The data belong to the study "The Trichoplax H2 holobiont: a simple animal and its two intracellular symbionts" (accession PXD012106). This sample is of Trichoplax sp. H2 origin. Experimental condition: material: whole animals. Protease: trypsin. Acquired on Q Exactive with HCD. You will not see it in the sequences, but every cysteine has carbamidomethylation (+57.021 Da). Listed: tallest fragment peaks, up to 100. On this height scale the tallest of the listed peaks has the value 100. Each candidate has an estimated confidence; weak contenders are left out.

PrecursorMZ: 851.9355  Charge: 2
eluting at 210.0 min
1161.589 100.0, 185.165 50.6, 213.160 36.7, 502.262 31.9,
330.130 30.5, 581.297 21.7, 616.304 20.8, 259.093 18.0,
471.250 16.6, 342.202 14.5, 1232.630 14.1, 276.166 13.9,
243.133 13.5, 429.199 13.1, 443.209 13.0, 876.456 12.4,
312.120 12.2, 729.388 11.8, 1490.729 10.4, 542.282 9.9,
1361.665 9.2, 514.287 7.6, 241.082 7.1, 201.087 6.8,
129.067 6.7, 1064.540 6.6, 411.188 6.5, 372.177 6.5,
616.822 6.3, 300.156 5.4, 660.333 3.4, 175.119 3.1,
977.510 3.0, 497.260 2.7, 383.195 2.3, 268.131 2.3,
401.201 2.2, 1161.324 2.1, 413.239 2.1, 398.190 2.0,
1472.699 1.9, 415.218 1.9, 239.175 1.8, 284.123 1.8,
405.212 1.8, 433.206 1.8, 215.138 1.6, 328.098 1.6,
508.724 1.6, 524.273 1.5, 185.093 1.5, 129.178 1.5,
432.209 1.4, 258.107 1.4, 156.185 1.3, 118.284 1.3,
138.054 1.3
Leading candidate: VIEEAPSTFLNPETR (confident)
Share of listed intensity explained: 87%; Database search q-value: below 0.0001; From protein: Propionyl-CoA carboxylase alpha chain, mitochondrial (TRIADDRAFT_49717, B3RM07); Order not fixed by the main ion series: V1-I2
Peak assignments: 175.119 [y1]; 185.093 [internal PS]; 185.165 [a2]; 201.087 [internal EA]; 213.160 [b2]; 215.138 [internal IE-CO]; 241.082 [internal EE-H2O]; 243.133 [internal IE]; 259.093 [internal EE]; 276.166 [y2]; 312.120 [internal EEA-H2O]; 330.130 [internal EEA]; 342.202 [b3]; 372.177 [internal IEE]; 405.212 [y3]; 433.206 [internal PSTF]; 471.250 [b4]; 502.262 [y4]; 514.287 [a5]; 524.273 [b5-H2O]; 542.282 [b5]; 581.297 [y10++]; 616.304 [y5]; 616.822 [y11++]; 660.333 [internal PSTFLN]; 729.388 [y6]; 876.456 [y7]; 977.510 [y8]; 1064.540 [y9]; 1161.589 [y10]; 1232.630 [y11]; 1361.665 [y12]; 1472.699 [y13-H2O]; 1490.729 [y13]